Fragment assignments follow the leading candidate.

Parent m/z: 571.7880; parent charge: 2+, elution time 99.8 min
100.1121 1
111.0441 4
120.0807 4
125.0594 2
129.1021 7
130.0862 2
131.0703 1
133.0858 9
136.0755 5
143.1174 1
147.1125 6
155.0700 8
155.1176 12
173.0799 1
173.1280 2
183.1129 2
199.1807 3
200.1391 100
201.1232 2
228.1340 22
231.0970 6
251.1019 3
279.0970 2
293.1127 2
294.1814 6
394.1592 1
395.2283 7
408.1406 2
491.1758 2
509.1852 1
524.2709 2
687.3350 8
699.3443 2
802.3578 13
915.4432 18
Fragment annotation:
a2	200.1391
b2	228.1340
y7	915.4432
y6	802.3578
y5	687.3350
y1-H2O	129.1021
y3	395.2283
y1	147.1125
internal ET	231.0970
y2	294.1814
imm(Y)	136.0755
imm(F)	120.0807
internal DY-CO	251.1019
y1-NH3	130.0862
y4	524.2709
internal DY	279.0970
internal YE	293.1127
internal DYE	408.1406
internal YET	394.1592
internal DYET	509.1852
Assignment: [+57.0215]-GLIDYETFK
Est. probability: 65%
Observed mass: 1141.561 Da

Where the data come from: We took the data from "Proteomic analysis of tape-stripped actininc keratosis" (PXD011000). The origin of the sample is Homo sapiens. Recorded for this sample: material: tape-stripped skin stratum corneum; clinical group: normal skin. Enzymatic digestion was performed using trypsin. Recorded with HCD fragmentation (instrument: Q Exactive).